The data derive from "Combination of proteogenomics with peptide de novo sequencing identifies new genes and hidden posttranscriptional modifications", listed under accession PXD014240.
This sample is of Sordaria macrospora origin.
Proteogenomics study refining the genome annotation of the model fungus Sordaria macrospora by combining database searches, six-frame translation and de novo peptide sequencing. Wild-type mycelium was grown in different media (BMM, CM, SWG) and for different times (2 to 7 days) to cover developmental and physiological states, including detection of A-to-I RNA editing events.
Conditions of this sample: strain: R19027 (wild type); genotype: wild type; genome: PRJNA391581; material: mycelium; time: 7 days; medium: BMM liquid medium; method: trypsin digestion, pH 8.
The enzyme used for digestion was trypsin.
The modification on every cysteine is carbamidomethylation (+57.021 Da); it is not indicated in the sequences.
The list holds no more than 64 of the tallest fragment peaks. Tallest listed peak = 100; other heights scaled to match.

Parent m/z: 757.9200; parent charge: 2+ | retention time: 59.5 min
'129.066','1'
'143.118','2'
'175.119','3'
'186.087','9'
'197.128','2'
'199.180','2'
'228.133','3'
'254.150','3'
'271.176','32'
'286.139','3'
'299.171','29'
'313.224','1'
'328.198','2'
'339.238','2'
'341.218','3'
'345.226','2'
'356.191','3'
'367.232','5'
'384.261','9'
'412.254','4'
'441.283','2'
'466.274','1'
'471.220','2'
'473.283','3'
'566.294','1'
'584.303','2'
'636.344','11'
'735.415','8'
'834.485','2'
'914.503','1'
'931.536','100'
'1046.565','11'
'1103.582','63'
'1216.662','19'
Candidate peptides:
#1 AGGLIGDPVVYQAVR (0.99)
Modifications: none | Mass error: +0.1 ppm | Matched intensity: 94% | Bond coverage: 12 of 14 | Measured neutral mass: 1513.825 Da | Residues whose order the peaks leave open: A1-G2, A13-V14
Interpreted peaks:
'129.066','1' <b_2>
'143.118','2' <?>
'175.119','3' <y_1>
'186.087','9' <b_3>
'197.128','2' <internal PV>
'199.180','2' <?>
'228.133','3' <internal GGL>
'254.150','3' <?>
'271.176','32' <a_4>
'286.139','3' <internal IGD>
'299.171','29' <b_4>
'313.224','1' <?>
'328.198','2' <y_3-NH3>
'339.238','2' <?>
'341.218','3' <internal GGLI>
'345.226','2' <y_3>
'356.191','3' <?>
'367.232','5' <?>
'384.261','9' <a_5>
'412.254','4' <b_5>
'441.283','2' <?>
'466.274','1' <y_8²⁺>
'471.220','2' <?>
'473.283','3' <y_4>
'566.294','1' <b_7-H2O>
'584.303','2' <b_7>
'636.344','11' <y_5>
'735.415','8' <y_6>
'834.485','2' <y_7>
'914.503','1' <y_8-NH3>
'931.536','100' <y_8>
'1046.565','11' <y_9>
'1103.582','63' <y_10>
'1216.662','19' <y_11>